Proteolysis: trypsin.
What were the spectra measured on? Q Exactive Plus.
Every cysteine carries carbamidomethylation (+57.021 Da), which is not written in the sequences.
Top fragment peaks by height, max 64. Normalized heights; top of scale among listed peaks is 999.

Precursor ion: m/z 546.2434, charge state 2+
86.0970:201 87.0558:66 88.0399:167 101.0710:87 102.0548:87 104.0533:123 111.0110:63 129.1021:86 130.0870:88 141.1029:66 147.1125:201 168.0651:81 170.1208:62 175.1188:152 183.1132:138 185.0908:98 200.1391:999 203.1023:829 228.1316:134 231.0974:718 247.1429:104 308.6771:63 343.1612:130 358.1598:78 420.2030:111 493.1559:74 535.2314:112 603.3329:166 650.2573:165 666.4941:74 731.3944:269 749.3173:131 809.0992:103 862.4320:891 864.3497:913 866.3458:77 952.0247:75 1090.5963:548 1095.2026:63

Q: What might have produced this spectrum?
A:
1) NIDVDDMNR (confidence 99%)

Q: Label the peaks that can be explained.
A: 175.1188: y1, 420.2030: y3, 535.2314: y4, 650.2573: y5, 749.3173: y6, 864.3497: y7, 228.1316: b2, 343.1612: b3, 87.0558: a1, 200.1391: a2, 86.0970: immonium L/I, 88.0399: immonium D, 104.0533: immonium M

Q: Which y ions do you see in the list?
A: y1, y3, y4, y5, y6 and y7.

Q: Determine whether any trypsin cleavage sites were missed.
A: No, none.

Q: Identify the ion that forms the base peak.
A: At m/z 200.1391: a2, corresponding to the first 2 residues (NI), charge 1+, minus CO.

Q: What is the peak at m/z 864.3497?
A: Ion y7 is the peak at m/z 864.3497: the last 7 residues (DVDDMNR), charge 1+.